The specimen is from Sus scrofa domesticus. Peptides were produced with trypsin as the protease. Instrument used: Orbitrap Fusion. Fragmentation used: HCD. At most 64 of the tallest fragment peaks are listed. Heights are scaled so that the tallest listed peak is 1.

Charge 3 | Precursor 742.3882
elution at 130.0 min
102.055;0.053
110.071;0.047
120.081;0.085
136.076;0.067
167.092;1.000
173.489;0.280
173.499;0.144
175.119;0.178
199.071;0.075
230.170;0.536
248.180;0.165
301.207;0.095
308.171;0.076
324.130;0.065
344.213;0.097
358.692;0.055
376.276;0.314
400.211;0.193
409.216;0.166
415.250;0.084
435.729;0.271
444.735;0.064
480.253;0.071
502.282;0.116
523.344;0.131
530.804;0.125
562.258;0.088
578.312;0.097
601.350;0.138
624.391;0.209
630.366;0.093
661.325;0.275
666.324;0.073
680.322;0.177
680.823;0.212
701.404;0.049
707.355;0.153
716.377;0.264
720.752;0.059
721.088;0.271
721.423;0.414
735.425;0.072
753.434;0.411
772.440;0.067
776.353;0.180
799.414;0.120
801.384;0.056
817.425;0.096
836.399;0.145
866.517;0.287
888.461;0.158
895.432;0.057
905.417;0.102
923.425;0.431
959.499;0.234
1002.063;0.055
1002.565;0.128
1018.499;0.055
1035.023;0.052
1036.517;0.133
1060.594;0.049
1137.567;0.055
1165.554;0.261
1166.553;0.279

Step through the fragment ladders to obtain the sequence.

Precursor m/z 742.3882, charge 3+, neutral mass 2224.143 Da.

y series (read from the C-terminus; start 19.018, water plus a proton):
y1 376.276: +357.258 = K(+229.16)
y2 523.344: +147.068 = F
y3 624.391: +101.047 = T
y4 753.434: +129.043 = E
y5 866.517: +113.083 = L/I
y6 1060.594: +194.077 = H(+57.02)
Difference between MH+ and the last y ion: 1164.56 = an open gap

The b series is read from the N-terminus and starts from a proton (1.007):
b1 344.213: +343.206 = N with the terminal +229.16
b2 415.250: +71.037 = A
b3 578.312: +163.062 = Y
b4 707.355: +129.043 = E
b5 836.399: +129.044 = E
b6 923.425: +87.026 = S
b7 1036.517: +113.092 = L/I
b8 1165.554: +129.037 = E

The peptide (tmt)-NAYEESLEH(cam)LETFK(tmt) is the match, with a theoretical mass of 2224.142 Da. Telling L from I takes more than these masses.

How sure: good
Fragment annotation:
- 102.055: E immonium
- 110.071: H immonium
- 120.081: F immonium
- 136.076: Y immonium
- 230.170: cleaved tag
- 344.213: b1+
- 376.276: y1+
- 415.250: b2+
- 523.344: y2+
- 530.804: y6++
- 578.312: b3+
- 624.391: y3+
- 680.322: b9++
- 680.823: b9++ M+1
- 707.355: b4+
- 735.425: y4-H2O+
- 753.434: y4+
- 801.384: b11++
- 836.399: b5+
- 866.517: y5+
- 895.432: a6+
- 905.417: b6-H2O+
- 923.425: b6+
- 1018.499: b7-H2O+
- 1036.517: b7+
- 1060.594: y6+
- 1137.567: a8+
- 1165.554: b8+
- 1166.553: b8+ M+1